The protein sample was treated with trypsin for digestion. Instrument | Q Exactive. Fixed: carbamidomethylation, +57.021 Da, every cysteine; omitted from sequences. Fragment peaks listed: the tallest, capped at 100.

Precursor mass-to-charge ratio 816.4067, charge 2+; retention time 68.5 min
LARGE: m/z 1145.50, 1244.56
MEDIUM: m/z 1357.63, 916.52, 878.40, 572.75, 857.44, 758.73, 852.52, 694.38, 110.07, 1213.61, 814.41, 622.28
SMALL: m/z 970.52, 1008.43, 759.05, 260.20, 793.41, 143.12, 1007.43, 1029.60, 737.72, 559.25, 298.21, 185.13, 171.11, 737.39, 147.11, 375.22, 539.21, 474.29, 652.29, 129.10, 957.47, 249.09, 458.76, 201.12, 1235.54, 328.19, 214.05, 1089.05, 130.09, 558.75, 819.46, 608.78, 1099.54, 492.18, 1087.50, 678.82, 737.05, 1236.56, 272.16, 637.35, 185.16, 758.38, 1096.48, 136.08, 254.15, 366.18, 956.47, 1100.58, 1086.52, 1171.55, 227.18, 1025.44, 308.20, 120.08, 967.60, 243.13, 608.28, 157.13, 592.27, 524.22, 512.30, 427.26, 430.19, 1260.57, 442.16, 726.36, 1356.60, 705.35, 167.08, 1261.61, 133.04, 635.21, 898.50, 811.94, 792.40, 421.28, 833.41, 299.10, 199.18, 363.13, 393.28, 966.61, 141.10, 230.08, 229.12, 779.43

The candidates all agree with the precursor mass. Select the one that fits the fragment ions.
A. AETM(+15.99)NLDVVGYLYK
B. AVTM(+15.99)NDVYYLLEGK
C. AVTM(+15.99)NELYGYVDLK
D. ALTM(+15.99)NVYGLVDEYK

C, which is AVTM(+15.99)NELYGYVDLK. For the b and y ions, the match counts are 1 for A, 4 for B, 11 for C and 2 for D.

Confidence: 0.99
Fragment ions:
mz,ion
857.44,y(7)
694.38,y(6)
1213.61,y(10)
970.52,y(8)
260.20,y(2)
143.12,a(2)
171.11,b(2)
147.11,y(1)
375.22,y(3)
474.29,y(4)
129.10,y(1)-H2O
130.09,y(1)-NH3
272.16,b(3)
637.35,y(5)
136.08,Y immonium
254.15,b(3)-H2O